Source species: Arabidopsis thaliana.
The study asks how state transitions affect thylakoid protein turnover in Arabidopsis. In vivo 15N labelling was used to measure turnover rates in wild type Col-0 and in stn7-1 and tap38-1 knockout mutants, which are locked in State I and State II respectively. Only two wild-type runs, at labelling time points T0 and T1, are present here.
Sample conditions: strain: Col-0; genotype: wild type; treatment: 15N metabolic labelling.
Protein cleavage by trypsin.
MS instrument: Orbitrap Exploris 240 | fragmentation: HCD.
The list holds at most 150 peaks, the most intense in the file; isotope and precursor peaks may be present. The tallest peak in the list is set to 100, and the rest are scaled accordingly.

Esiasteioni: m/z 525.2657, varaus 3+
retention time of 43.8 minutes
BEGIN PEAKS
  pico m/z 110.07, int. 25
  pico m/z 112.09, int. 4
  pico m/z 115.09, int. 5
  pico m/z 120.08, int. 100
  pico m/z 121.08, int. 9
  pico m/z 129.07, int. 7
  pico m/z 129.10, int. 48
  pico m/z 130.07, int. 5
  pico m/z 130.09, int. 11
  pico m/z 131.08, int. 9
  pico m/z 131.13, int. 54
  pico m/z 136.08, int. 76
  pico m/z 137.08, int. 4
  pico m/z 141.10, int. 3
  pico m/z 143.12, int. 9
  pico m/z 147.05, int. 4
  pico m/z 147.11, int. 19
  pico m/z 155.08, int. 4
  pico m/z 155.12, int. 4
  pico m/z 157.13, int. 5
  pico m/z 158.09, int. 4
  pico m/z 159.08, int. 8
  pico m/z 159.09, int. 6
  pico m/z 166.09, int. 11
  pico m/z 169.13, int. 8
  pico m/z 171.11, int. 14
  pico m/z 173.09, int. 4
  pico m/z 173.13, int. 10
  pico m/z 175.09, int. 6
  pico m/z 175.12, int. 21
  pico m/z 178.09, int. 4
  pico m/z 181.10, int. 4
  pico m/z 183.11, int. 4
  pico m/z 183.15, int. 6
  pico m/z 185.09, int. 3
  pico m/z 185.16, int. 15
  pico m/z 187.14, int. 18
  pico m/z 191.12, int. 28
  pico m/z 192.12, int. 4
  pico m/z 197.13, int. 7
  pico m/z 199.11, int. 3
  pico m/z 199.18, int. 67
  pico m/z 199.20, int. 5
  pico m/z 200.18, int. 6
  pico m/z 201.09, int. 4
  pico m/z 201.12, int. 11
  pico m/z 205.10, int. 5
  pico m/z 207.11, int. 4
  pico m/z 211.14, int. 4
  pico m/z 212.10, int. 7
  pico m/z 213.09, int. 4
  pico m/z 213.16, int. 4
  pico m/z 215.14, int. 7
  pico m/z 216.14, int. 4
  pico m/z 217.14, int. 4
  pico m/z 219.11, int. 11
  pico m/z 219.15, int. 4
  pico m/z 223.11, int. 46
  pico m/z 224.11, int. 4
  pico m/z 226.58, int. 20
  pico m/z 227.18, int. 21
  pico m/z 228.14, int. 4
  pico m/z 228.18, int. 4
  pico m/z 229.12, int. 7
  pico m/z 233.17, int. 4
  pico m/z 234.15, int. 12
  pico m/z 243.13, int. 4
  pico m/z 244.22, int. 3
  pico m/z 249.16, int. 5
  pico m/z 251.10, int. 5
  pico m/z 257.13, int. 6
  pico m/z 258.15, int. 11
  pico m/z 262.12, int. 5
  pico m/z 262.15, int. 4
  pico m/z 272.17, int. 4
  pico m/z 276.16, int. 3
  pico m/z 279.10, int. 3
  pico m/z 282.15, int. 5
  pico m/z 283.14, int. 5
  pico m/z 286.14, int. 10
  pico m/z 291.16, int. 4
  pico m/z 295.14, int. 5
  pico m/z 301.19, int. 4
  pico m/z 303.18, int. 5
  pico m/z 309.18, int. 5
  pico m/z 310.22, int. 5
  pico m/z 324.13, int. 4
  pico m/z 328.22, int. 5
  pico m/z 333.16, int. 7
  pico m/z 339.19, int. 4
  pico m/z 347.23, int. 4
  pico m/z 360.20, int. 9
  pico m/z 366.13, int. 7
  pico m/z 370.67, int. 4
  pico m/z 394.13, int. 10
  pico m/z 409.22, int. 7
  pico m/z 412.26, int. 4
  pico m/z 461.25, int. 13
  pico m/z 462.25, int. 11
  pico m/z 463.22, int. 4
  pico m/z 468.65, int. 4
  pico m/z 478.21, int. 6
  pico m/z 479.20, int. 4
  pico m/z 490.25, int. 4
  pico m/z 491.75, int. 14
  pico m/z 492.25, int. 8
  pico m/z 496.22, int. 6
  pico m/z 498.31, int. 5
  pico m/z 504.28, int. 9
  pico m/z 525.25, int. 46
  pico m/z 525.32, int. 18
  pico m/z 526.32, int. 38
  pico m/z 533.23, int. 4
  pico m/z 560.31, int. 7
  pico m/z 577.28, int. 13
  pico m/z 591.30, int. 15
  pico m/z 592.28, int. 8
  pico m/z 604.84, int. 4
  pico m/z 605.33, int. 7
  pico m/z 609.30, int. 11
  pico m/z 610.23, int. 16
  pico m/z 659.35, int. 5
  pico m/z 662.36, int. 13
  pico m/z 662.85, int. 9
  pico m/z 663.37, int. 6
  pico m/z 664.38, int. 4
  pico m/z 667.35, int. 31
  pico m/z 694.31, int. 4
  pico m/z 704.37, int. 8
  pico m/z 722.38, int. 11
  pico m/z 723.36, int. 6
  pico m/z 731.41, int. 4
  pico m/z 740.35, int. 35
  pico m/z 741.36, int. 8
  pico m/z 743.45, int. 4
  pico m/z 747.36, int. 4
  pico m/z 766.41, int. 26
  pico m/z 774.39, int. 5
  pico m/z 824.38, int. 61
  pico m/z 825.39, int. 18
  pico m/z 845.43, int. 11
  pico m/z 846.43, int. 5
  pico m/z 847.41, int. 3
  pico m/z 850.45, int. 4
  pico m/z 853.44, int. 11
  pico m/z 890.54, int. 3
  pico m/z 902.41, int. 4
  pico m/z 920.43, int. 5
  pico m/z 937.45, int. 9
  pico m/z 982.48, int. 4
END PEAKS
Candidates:
  SYDLLHADHLFSR - very high
Mods: none | Formula: C71H104N20O21 | Calculated mass: 1572.7685 Da | Precursor error: +4.3 ppm | Cleavages seen: 8 of 12 | Observed mass: 1572.775 Da
Annotated peaks: 110.07 imm(H) | 112.09 imm(R-NH3) | 120.08 imm(F) | 121.08 imm(F) iso1 | 136.08 imm(Y) | 137.08 imm(Y) iso1 | 158.09 y1-NH3 | 175.12 y1 | 223.11 a2 | 224.11 a2 iso1 | 251.10 b2 | 262.15 y2 | 324.13 internal-HAD | 366.13 b3 | 409.22 y3 | 491.75 y8²⁺ | 492.25 y8²⁺ iso1 | 604.84 y10²⁺ | 774.39 y6 | 845.43 y7 | 982.48 y8
Likely interfering peptide: EQHTLIIYDDLSK (3+), giving 147.11 y1 | 234.15 y2 | 347.23 y3 | 496.22 b4 | 577.28 y5 | 609.30 b5 | 740.35 y6 | 853.44 y7